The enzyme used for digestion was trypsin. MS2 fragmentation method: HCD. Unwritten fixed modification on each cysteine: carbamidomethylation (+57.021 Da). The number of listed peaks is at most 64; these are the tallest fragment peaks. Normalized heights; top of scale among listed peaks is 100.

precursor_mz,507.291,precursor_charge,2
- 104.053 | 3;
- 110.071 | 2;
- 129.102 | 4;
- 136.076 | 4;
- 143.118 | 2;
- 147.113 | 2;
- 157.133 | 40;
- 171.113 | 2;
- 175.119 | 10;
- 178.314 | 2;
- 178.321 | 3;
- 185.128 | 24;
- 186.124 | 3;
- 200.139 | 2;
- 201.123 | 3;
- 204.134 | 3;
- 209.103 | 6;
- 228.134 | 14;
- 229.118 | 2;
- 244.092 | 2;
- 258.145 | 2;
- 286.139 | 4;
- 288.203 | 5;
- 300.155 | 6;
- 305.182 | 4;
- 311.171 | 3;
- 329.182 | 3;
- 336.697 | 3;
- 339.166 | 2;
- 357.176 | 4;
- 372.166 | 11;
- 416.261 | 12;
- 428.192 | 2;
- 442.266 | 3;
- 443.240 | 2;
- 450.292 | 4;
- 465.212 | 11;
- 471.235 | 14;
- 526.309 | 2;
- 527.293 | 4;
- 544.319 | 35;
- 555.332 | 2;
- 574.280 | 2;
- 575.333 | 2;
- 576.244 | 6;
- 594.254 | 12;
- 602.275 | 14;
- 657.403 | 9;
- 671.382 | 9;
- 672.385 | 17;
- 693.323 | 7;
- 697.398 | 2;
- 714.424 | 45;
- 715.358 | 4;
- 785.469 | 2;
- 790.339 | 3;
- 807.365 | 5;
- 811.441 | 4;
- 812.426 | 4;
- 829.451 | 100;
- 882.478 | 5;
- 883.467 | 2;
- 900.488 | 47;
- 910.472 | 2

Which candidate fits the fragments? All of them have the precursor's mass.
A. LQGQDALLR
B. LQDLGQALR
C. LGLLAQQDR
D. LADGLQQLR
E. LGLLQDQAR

D fits best.

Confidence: almost certain, 99%
Peak annotations: internal GL-CO 143.12, a2 157.13, internal GL 171.11, y1 175.12, b2 185.13, internal ADG 244.09, internal DGL 286.14, y2 288.20, b3 300.16, a4 329.18, b4-H2O 339.17, b4 357.18, y3 416.26, y4-H2O 526.31, y4-NH3 527.29, y4 544.32, y5 657.40, y6-NH3 697.40, y6 714.42, y7-H2O 811.44, y7-NH3 812.43, y7 829.45, y8-H2O 882.48, y8-NH3 883.47, y8 900.49
Probably co-isolated: AHYVMLNVECTGK, 3+, precursor 507.91. Ions: y1 147.11, y2 204.13, b2 209.10, y3 305.18, b3 372.17, y4 465.21, b4 471.24, y5 594.25, b5 602.28, y6 693.32, b6 715.36, y7 807.37